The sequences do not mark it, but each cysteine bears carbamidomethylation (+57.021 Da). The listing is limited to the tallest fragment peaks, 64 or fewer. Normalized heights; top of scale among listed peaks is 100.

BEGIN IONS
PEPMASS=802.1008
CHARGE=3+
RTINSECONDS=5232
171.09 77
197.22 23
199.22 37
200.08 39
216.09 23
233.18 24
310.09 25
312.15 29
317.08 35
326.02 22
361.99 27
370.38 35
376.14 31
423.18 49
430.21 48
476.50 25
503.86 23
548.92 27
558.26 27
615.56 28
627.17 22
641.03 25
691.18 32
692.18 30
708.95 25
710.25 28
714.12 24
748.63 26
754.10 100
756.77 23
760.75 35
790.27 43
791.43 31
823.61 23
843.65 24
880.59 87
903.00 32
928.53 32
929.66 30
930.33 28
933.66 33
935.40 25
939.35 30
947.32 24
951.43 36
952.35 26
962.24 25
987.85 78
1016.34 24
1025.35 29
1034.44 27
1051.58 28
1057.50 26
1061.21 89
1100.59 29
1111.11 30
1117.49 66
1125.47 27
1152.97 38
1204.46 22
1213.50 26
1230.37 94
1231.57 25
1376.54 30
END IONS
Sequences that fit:
#1 VAIFDVTNVSKPVVCSEQ[Deamidated]LIGK (leaning, 75%)
#2 VAIFDVTN[Deamidated]VSKPVVCSEQLIGK (doubtful, 5%)
#3 other (doubtful, 20%)
Same sequence; the site is what is uncertain.
Fragment matches, assuming the first:
m/z 317.08: y3
m/z 430.21: y4
m/z 935.40: y8
m/z 1034.44: y9
m/z 1230.37: y11
m/z 615.56: y11^2+
m/z 880.59: y16^2+
m/z 930.33: y17^2+
m/z 1061.21: y19^2+
m/z 1117.49: y20^2+
m/z 1152.97: y21^2+
m/z 171.09: b2
m/z 1016.34: y9-H2O
m/z 1213.50: y11-NH3
m/z 216.09: b4^2+ or y4^2+
m/z 627.17: b6-H2O or b12-H2O^2+
m/z 987.85: b18^2+ or y18^2+
m/z 1231.57: y11 isotope

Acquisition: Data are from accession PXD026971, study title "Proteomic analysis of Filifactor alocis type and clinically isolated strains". In terms of species, the sample is from Filifactor alocis. The sample: material: cells; medium: fastidious anaerobe agar; time: 3 days; extract: tryptic digest (PreOmics iST). Digestion enzyme: trypsin. Spectra were acquired by HCD fragmentation; the instrument was Orbitrap Fusion. The fragment scans are low resolution (about ±0.5 m/z).